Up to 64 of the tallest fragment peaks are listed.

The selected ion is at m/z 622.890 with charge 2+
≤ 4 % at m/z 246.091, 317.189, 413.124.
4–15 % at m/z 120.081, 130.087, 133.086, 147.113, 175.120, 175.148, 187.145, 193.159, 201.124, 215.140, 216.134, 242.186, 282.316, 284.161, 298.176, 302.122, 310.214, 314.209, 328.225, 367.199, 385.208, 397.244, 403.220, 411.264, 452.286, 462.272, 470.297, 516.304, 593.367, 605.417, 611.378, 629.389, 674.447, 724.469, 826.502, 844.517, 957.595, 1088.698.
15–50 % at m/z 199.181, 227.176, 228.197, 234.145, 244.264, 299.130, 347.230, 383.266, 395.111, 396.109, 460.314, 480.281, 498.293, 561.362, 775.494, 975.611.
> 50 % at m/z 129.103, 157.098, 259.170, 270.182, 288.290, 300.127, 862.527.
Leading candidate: [Carbamyl]-LLLSTLTLLSK (highly likely, 90%)
Chemical formula: C57H105N13O17; Explained intensity: 55%; Bond coverage: 10 of 10; Protein: Glucosamine 6-phosphate N-acetyltransferase (GNPNAT1, Q96EK6); Measured neutral mass: 1243.765 Da
Matched peaks:
  129.10 a1
  130.09 y1-17
  147.11 y1
  157.10 b1
  187.15 int TL-28
  199.18 int LL-28
  201.12 int LS
  215.14 int TL
  216.13 y2-18
  227.18 int LL
  234.15 y2
  242.19 a2
  270.18 b2
  310.21 int LTL-18
  314.21 int LLS
  328.23 int LTL
  347.23 y3
  383.27 b3
  403.22 int STLT
  452.29 b4-18
  460.31 y4
  470.30 b4
  561.36 y5
  674.45 y6
  775.49 y7
  844.52 y8-18
  862.53 y8
  957.60 y9-18
  975.61 y9
  1088.70 y10

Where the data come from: The sample was taken from Homo sapiens. Recorded for this sample: run type: fraction series; strain: HEK293; material: cells; dose: 250 µg peptide; fraction: 04. Proteolytic enzyme: trypsin. Method used for fragmentation: HCD.